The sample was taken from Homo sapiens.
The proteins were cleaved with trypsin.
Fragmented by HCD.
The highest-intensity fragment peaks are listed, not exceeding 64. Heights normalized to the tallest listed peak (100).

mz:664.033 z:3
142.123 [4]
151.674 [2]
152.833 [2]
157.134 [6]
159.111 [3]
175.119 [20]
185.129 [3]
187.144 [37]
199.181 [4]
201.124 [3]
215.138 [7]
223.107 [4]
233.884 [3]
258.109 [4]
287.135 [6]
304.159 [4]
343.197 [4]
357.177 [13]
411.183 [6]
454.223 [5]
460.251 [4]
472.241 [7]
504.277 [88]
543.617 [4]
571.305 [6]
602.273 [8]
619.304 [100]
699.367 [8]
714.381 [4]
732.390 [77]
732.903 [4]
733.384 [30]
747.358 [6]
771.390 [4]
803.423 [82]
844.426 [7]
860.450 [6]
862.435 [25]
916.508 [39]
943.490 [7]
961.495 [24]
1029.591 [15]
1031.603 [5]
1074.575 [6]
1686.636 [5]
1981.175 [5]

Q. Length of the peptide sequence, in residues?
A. 18 residues.

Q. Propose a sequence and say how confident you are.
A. TIQEVAGYVLIALN[+0.9840]TVER [very high, 99%]

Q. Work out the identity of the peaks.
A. 157.134 internal IA-CO; 175.119 y1; 185.129 internal IA; 187.144 a2; 201.124 internal TV; 215.138 b2; 258.109 internal QE; 287.135 y2-NH3; 304.159 y2; 343.197 b3; 357.177 internal QEV; 454.223 b4-H2O; 472.241 b4; 504.277 y4; 571.305 b5; 602.273 y5-NH3; 619.304 y5; 699.367 b7; 714.381 y6-H2O; 732.390 y6; 803.423 y7; 844.426 b8-H2O; 862.435 b8; 916.508 y8; 943.490 b9-H2O; 961.495 b9; 1029.591 y9; 1074.575 b10